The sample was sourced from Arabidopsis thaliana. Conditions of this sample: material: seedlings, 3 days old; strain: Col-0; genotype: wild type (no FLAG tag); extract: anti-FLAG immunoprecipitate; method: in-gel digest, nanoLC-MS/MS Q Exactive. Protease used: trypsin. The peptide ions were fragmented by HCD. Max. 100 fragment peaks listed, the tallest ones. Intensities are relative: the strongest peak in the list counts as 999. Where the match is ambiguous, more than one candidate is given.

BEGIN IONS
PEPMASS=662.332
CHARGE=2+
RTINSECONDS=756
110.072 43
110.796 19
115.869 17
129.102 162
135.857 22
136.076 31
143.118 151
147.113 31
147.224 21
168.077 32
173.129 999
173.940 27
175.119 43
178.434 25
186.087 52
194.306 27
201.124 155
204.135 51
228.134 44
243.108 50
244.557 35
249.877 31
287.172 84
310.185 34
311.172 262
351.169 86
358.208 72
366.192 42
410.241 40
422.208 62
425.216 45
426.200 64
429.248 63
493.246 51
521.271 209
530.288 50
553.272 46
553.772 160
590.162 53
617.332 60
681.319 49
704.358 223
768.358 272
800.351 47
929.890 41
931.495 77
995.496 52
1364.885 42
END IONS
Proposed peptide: TVQGGISSTAAM(+15.99)GK 0.99
Monoisotopic mass: 1322.6500 Da
Observed mass: 1322.649 Da
Residues whose order the peaks leave open: T1-V2, G4-I6, S8-T9
Ions assigned: y1-H2O 129.10, y1 147.11, a2 173.13, int QG 186.09, b2 201.12, y2 204.14, int VQ 228.13, int QGG 243.11, y3-CH4SO 287.17, b3-H2O 311.17, y3 351.17, y4-CH4SO 358.21, y4 422.21, b5-H2O 425.22, b5-NH3 426.20, y5-CH4SO 429.25, y5 493.25, y12-H2O++ 553.27, y7 681.32, y8-CH4SO 704.36, y8 768.36, y11 995.50